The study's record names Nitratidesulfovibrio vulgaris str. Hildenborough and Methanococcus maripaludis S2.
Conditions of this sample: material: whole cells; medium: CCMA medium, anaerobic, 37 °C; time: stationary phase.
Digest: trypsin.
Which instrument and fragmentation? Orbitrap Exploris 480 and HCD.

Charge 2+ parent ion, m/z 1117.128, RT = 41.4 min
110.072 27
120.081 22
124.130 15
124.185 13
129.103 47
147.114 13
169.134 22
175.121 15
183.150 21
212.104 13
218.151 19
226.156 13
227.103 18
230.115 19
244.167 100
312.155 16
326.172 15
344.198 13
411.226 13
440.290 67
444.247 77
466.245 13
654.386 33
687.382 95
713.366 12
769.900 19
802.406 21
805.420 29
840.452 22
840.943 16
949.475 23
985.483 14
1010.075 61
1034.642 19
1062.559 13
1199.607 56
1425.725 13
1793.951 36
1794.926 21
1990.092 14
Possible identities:
- VDWAREEVTLPELAALPVPK - 99%
Theoretical neutral mass: 2232.2154 Da | Matched intensity: 51% | Organism: Nitratidesulfovibrio vulgaris | Precursor neutral mass: 2232.241 Da | Order not shown by the fragments: V1-D2, W3-V8, T9-L10, P11-E12, P17-V18
Fragment ions: y1-H2O at 129.103, y1 at 147.114, y2-H2O at 226.156, int PE at 227.103, y2 at 244.167, int PELA at 411.226, y4 at 440.290, b12^2 at 713.366, b13^2 at 769.900, b14^2 at 805.420, b15^2 at 840.943, b8 at 985.483, y18^2 at 1010.075, y10 at 1034.642, b10 at 1199.607, b12 at 1425.725, b16 at 1793.951, b18 at 1990.092